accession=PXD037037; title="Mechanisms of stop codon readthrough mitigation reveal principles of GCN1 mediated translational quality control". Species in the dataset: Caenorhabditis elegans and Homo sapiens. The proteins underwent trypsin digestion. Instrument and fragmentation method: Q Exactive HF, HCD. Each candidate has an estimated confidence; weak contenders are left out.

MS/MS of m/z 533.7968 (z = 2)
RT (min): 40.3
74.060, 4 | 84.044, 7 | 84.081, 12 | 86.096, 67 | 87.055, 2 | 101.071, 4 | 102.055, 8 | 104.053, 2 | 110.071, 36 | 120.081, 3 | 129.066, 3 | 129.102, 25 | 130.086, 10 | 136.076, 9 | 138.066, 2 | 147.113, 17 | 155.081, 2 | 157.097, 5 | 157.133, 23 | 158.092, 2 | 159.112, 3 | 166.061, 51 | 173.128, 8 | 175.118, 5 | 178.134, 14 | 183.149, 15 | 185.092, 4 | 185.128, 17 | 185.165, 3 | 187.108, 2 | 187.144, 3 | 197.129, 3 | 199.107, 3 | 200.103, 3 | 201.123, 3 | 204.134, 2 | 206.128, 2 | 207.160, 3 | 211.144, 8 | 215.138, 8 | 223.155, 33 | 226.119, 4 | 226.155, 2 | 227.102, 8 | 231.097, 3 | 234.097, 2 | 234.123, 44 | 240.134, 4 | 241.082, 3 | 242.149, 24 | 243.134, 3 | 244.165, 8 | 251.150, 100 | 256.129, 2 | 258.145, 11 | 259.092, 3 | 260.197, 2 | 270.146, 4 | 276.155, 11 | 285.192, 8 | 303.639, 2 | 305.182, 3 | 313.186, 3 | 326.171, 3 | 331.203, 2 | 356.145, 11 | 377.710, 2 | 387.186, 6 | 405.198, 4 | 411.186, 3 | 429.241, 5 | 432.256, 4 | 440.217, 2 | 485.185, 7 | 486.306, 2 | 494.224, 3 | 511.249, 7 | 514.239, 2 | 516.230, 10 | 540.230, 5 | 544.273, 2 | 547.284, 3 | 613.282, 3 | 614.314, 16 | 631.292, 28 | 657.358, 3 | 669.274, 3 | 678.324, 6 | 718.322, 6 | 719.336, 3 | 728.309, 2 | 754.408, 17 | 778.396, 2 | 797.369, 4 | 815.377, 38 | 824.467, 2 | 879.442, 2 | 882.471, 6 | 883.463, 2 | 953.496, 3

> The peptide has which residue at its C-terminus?
Lysine, K.

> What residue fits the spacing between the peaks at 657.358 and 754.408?
For a gap of 97.050, the match is proline (P), with residue mass 97.053.

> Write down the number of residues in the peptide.
It has 11 residues.

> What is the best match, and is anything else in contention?
- LAGAPLDNAPK - 0.99

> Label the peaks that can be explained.
* 86.096 = immonium L/I
* 129.102 = y1-18
* 242.149 = b3
* 157.133 = a2
* 754.408 = y7
* 185.128 = b2
* 147.113 = y1
* 84.081 = immonium K-17
* 130.086 = y1-17
* 244.165 = y2
* 285.192 = a4
* 511.249 = PLDNA internal
* 882.471 = y9
* 429.241 = y4
* 226.119 = GAP internal
* 313.186 = b4
* 326.171 = PLD internal
* 953.496 = y10
* 657.358 = y6
* 200.103 = AGA internal
* 377.710 = y7(2+)
* 226.155 = y2-18
* 544.273 = y5
* 440.217 = PLDN internal
* 87.055 = immonium N